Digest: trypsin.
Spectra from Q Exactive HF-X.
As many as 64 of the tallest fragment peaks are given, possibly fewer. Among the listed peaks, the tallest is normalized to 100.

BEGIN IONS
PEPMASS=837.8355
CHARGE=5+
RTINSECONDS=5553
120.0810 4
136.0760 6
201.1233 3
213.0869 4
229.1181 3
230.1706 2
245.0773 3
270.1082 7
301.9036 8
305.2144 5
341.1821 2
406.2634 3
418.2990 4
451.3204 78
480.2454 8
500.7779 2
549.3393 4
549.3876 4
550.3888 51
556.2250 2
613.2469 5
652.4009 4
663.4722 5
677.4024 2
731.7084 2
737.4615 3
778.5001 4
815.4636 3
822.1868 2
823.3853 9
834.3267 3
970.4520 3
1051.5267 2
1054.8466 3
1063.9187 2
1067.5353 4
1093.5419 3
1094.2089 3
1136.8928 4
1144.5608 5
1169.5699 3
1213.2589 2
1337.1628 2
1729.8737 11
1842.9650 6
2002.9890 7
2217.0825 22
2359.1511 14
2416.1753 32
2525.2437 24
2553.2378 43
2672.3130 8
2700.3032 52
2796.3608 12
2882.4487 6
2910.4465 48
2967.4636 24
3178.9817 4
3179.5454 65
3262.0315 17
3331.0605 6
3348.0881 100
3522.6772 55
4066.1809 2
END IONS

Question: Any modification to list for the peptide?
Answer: Yes. On the peptide: a TMTpro tag on the N-terminus, carbamidomethylation on C14 and a TMTpro tag on K32.

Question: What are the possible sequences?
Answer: [TMTpro]-TFVYNASEDRLELC[Carbamidomethyl]VDAAGHFPIGPDVEDLVK[TMTpro] 99%

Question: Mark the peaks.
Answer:
y1 +K[TMTpro]: 451.3204
y2 +V: 550.3888
y3 +L: 663.4722
y4 +D: 778.5001
b1 +[TMTpro]-T: 406.2634
b3 +FV: 652.4009
b4 +Y: 815.4636
b12: 1729.8737
b13 +L: 1842.9650
b14 +C[Carbamidomethyl]: 2002.9890
b15^2 +V: 1051.5267
b16 +D: 2217.0825
b17^2 +A: 1144.5608
b18 +A: 2359.1511
b19 +G: 2416.1753
b20 +H: 2553.2378
b21 +F: 2700.3032
b23 +PI: 2910.4465
b24 +G: 2967.4636
b26 +PD: 3179.5454
b27^3 +V: 1093.5419
b29 +ED: 3522.6772
a20: 2525.2437
a21: 2672.3130
a23: 2882.4487
VE-CO internal: 201.1233
PD internal: 213.0869
VE internal: 229.1181
ED internal: 245.0773
GPD internal: 270.1082
PIGPD internal: 480.2454
PDVED internal: 556.2250
imm(F): 120.0810
imm(Y): 136.0760
tag ion: 305.2144